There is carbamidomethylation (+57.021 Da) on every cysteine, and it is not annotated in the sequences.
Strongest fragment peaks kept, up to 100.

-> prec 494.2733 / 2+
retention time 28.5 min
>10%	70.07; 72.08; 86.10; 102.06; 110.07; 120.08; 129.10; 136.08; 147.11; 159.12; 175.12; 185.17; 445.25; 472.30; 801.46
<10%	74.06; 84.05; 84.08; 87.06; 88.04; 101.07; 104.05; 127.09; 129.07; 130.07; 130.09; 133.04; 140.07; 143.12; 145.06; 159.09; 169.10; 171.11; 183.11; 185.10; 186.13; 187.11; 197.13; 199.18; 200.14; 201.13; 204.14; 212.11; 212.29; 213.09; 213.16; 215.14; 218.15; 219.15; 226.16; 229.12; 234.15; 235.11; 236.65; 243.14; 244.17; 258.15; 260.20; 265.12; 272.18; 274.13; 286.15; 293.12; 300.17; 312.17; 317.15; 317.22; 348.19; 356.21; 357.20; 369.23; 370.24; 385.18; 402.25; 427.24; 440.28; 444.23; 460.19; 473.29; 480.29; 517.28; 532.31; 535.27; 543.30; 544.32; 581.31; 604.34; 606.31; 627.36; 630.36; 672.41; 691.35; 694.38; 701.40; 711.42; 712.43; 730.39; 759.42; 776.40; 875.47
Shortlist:
#1 SGLWVPNSK: 85%
Modified residues: none | Calculated monoisotopic mass: 986.5185 Da | Backbone bonds with an ion: 7 of 8 | Cleavage: one end was not made by the enzyme
Peak annotations:
70.07,imm(P)
72.08,imm(V)
84.08,imm(K-NH3)
86.10,imm(L/I)
87.06,imm(N)
129.10,y1-H2O
130.09,y1-NH3
145.06,b2
147.11,y1
159.09,imm(W)
234.15,y2
348.19,y3
357.20,int GLW
427.24,y4-H2O
444.23,b4
445.25,y4
543.30,b5
544.32,y5
730.39,y6

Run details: This sample is of Homo sapiens origin. Sample details: strain: HK-2; material: cells. The protease used was trypsin. Recorded with HCD fragmentation (instrument: Q Exactive).